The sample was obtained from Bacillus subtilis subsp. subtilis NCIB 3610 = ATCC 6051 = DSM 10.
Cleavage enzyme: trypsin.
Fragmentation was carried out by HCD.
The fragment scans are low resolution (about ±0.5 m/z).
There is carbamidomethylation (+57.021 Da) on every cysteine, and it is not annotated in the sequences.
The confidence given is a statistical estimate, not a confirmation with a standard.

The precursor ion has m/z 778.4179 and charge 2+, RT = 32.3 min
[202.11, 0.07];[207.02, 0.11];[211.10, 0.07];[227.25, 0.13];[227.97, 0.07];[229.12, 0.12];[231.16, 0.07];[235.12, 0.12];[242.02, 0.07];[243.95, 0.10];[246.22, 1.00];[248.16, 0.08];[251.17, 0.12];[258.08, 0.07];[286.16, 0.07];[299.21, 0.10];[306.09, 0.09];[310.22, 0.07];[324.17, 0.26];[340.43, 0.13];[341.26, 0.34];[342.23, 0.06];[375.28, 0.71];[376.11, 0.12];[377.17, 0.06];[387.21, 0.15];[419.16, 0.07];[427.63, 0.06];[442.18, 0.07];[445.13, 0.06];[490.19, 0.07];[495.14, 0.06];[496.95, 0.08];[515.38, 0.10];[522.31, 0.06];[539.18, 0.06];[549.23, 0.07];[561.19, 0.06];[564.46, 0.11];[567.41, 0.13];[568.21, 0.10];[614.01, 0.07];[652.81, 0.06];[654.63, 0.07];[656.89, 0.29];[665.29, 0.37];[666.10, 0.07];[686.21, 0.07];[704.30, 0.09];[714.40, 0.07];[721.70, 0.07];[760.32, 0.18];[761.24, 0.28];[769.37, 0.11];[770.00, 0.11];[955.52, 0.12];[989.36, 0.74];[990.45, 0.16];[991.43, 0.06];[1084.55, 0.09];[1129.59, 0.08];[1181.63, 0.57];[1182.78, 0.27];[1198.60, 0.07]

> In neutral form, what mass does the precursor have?
From (m/z − 1.00728) × 2 we get 1554.821 Da.

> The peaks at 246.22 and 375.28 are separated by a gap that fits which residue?
The gap amounts to 129.06; the matching residue is glutamate (E) at residue mass 129.04.

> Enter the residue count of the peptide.
Peptide length = 14 residues.

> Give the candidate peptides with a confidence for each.
LIPSRPGMTLDEAR (confidence 0.99)

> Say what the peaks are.
246.22 y2; 989.36 y9; 375.28 y3; 1181.63 b11; 665.29 y12 2+; 1182.78 b11 13C; 324.17 b3; 990.45 y9 13C; 567.41 b5; 227.25 b2; 229.12 y2-NH3; 376.11 y3 13C; 564.46 y10-H2O 2+; 769.37 prec-H2O 2+; 704.30 y6; 490.19 y4